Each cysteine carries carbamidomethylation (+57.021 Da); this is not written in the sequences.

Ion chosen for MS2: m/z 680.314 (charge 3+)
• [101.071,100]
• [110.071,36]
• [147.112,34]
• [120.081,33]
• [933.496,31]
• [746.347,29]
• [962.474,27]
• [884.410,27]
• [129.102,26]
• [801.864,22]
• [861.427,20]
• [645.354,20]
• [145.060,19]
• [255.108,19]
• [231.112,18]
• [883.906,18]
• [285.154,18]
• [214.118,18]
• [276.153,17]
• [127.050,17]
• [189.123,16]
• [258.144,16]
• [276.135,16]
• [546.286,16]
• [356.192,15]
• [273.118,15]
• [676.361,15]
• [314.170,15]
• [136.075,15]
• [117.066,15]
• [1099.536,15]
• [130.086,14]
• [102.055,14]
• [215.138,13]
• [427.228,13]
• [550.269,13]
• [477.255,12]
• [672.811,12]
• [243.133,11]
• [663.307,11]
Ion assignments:
| m/z | ion |
|---|---|
| 147.112 | y1 +K |
| 276.153 | y2 +E |
| 546.286 | y5 +GNV |
| 645.354 | y6 +V |
| 861.427 | y8 +TD |
| 962.474 | y9 +T |
| 1099.536 | y10 +H |
| 550.269 | y10(2+) |
| 672.811 | y12(2+) +NM |
| 746.347 | y13(2+) +F |
| 883.906 | y15(2+) +FQ |
| 145.060 | b2 +GS |
| 273.118 | b3 +Q |
| 129.102 | y1-H2O |
| 130.086 | y1-NH3 |
| 258.144 | y2-H2O |
| 801.864 | y14-NH3(2+) |
| 127.050 | b2-H2O |
| 255.108 | b3-H2O |
| 117.066 | a2 |
| 214.118 | int(NV) |
| 276.135 | int(QF) |
| 101.071 | Q immonium |
| 102.055 | E immonium |
| 110.071 | H immonium |
| 120.081 | F immonium |
| 884.410 | y15(2+) M+1 |
Putative IDs: {"GSQFQFNMHTTDVGNVEK": 0.99}
Modified residues: none
Matched intensity: 75%
Stretches of unproven order: G1-S2, F4-Q5, N7-M8, T11-D12, G14-V16

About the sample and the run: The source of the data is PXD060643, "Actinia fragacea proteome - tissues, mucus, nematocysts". Organism: Actinia fragacea. Sample conditions: material: nematocysts; extract: SDT buffer protein extract, trypsin digest. The digestion used trypsin. Instrument: Q Exactive HF.